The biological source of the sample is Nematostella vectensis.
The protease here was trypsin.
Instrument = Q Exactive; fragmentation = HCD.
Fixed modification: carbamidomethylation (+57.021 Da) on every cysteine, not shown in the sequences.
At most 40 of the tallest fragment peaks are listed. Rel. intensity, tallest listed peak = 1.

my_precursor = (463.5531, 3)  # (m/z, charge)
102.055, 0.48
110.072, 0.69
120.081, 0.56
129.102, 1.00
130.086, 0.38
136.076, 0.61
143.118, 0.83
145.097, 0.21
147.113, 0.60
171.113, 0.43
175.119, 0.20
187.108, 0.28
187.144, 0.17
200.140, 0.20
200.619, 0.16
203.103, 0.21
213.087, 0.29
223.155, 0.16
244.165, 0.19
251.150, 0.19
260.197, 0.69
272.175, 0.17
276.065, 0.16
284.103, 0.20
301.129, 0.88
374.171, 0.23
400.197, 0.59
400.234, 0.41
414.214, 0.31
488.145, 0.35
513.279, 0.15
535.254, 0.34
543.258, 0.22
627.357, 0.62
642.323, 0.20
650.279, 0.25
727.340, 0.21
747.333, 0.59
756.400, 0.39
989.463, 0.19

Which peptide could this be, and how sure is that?
- VYHIEPDCDLK (0.99)

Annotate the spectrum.
102.06 immonium E, 110.07 immonium H, 129.10 y1-H2O, 130.09 y1-NH3, 136.08 immonium Y, 147.11 y1, 260.20 y2, 374.17 y6²⁺, 400.20 b3, 414.21 int. YHI, 488.15 int. PDCD, 513.28 b4, 535.25 y4, 543.26 int. YHIE, 642.32 b5, 650.28 y5, 747.33 y6, 989.46 y8